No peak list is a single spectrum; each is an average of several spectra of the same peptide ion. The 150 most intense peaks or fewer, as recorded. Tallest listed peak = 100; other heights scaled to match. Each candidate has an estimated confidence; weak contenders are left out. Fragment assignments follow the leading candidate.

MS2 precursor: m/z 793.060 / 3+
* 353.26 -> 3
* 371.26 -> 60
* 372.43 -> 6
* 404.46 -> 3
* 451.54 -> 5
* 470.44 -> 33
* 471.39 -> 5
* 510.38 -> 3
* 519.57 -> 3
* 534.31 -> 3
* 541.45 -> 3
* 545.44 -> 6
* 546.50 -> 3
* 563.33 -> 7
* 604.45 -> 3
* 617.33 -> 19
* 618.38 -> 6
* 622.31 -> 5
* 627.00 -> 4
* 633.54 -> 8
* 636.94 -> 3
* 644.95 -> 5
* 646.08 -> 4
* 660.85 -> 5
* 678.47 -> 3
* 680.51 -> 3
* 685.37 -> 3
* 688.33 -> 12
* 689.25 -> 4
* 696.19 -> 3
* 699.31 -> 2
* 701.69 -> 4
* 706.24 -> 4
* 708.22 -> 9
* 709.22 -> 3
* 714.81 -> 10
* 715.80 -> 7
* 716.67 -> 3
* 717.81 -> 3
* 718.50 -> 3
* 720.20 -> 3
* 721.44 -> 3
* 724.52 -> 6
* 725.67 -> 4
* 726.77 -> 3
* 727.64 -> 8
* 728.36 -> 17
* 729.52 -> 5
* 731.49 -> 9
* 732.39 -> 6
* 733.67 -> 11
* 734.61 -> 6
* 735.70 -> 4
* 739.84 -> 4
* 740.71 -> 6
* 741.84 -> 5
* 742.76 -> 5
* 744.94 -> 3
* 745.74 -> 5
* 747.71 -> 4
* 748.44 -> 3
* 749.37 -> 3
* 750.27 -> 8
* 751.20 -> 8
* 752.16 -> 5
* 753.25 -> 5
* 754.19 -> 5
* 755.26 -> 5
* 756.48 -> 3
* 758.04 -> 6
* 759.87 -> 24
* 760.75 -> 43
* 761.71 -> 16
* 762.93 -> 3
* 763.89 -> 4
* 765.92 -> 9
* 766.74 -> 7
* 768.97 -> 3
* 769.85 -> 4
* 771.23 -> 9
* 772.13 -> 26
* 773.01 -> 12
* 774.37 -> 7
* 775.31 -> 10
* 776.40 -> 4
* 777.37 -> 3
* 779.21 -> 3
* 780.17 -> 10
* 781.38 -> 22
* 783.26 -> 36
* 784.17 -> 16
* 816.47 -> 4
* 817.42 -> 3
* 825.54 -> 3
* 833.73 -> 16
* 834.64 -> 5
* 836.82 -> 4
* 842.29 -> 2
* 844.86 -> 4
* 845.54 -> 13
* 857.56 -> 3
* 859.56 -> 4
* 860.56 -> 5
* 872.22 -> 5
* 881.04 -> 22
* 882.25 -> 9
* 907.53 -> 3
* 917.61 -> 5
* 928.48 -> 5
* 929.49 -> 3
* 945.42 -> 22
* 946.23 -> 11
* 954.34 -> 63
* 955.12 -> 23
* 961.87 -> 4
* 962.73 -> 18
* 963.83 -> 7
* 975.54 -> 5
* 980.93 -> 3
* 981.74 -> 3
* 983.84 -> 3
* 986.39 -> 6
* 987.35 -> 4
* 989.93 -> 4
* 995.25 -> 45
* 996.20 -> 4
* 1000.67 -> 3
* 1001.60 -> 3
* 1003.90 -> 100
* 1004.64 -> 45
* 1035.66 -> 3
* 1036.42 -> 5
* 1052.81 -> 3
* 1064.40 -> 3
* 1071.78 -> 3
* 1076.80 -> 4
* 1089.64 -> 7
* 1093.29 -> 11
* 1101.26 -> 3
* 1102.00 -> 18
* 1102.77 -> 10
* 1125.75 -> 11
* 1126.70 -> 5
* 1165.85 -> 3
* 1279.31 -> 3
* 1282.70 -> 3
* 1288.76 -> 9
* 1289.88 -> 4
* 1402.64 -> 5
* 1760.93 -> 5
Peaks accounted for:
| m/z | ion |
|---|---|
| 1003.90 | b15++ |
| 954.34 | b14++ |
| 371.26 | y3 |
| 995.25 | b15-H2O++ |
| 470.44 | y4 |
| 759.87 | b10++ |
| 945.42 | b14-H2O++ or b6-NH3 |
| 881.04 | b13++ |
| 617.33 | y5 |
| 962.73 | b6 |
| 1102.00 | b17++ |
| 728.36 | y7-NH3 |
| 833.73 | b5 |
| 845.54 | b12++ |
| 688.33 | y6 |
| 1093.29 | b17-H2O++ |
| 1125.75 | b7 |
| 1288.76 | b8 |
| 708.22 | y12++ |
| 633.54 | b3 |
| 1089.64 | y10 |
| 963.83 | b6 isotope |
| 618.38 | y5 isotope |
| 372.43 | y3 isotope |
| 729.52 | y7-NH3 isotope |
| 471.39 | y4 isotope |
| 975.54 | y9 |
| 860.56 | y8 |
| 1126.70 | b7 isotope |
| 1402.64 | b9 |
| 834.64 | b5 isotope |
| 1760.93 | b13 |
| 1289.88 | b8 isotope |
| 689.25 | y6 isotope |
| 534.31 | b2 |
Matches:
1. [iTRAQ8plex]-TQVTVEYYNDN[Deamidated]GAM[Oxidation]VPVR, 98%
Mods: an iTRAQ 8-plex tag on the N-terminus, deamidation on N11 and oxidation on M14
Elemental formula: C96[13C]7H161N26[15N]O35S
Theoretical neutral mass: 2376.1574 Da
Share of listed intensity explained: 46%
Source protein: S-adenosylmethionine synthase 2 (SAM2, P17562)
Residues: 170-187
Residues whose order the peaks leave open: T1-Q2, T4-V5, N11-G12, P16-V17

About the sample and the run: Sample source (organism): Arabidopsis thaliana. Peptides were fragmented with CID. MS2 resolution: low (0.5 m/z tolerance).